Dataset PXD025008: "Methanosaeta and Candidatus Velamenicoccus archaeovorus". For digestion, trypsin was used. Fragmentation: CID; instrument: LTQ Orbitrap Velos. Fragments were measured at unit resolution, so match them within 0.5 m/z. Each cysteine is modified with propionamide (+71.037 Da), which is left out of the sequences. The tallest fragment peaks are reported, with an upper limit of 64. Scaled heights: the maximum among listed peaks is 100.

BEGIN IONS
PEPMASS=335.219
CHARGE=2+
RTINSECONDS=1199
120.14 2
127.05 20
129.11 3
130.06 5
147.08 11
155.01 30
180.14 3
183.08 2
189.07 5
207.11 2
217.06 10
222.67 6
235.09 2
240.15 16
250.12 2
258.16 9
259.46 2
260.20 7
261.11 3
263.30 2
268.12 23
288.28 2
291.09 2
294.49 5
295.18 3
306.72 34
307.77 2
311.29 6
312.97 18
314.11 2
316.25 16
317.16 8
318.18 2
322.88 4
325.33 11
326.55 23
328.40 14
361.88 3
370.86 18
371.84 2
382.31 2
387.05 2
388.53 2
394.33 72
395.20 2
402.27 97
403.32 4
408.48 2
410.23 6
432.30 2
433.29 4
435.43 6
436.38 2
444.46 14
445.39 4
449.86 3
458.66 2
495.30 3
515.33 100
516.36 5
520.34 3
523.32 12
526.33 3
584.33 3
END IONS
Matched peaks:
mz,ion
147.08,y_1
260.20,y_2
402.27,y_4
515.33,y_5
258.16,y_5++
306.72,y_6++
155.01,b_2
268.12,b_3
410.23,b_5
523.32,b_6
129.11,y_1-H2O
130.06,y_1-NH3
127.05,a_2
240.15,a_3
495.30,a_6
403.32,y_4 isotope
516.36,y_5 isotope
Peptide: GPIAAIK
Estimated confidence: 0.98
Theoretical neutral mass: 668.4221 Da | Share of listed intensity explained: 56% | Bond coverage: 5 of 6 | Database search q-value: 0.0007 | Precursor neutral mass: 668.423 Da | Stretches of unproven order: none